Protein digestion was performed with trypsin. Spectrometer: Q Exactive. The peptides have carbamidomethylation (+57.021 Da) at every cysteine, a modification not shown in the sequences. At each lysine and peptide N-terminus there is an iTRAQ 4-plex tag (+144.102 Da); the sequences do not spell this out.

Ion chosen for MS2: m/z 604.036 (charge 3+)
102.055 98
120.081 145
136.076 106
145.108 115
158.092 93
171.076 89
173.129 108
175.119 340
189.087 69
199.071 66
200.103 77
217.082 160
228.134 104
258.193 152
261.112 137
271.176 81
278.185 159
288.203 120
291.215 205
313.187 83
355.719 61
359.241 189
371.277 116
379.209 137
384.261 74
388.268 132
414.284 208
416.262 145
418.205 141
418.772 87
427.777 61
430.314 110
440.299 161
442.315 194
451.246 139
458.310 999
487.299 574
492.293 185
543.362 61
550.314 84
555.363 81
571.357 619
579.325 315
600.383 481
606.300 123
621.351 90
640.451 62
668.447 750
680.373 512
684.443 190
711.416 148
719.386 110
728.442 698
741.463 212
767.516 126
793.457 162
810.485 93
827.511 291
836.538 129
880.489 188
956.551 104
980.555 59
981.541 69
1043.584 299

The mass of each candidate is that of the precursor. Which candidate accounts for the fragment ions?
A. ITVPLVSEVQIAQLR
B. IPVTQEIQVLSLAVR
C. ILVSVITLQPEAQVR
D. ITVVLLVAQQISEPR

Result: A, ITVPLVSEVQIAQLR. Match counts for b and y ions: 15 for A, 5 for B, 3 for C and 4 for D.

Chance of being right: 0.99
Interpreted peaks:
m/z 102.055: E immonium
m/z 145.108: cleaved tag
m/z 158.092: y1-NH3
m/z 175.119: y1
m/z 189.087: int SE-CO
m/z 199.071: int SE-H2O
m/z 200.103: int AQ
m/z 217.082: int SE
m/z 228.134: int VQ
m/z 258.193: b1
m/z 271.176: y2-NH3
m/z 288.203: y2
m/z 313.187: int QIA
m/z 359.241: b2
m/z 416.262: y3
m/z 430.314: a3
m/z 440.299: b3-H2O
m/z 458.310: b3
m/z 487.299: y4
m/z 555.363: b4
m/z 600.383: y5
m/z 640.451: a5
m/z 668.447: b5
m/z 711.416: y6-NH3
m/z 728.442: y6
m/z 767.516: b6
m/z 810.485: y7-NH3
m/z 827.511: y7
m/z 836.538: b7-H2O
m/z 956.551: y8
m/z 1043.584: y9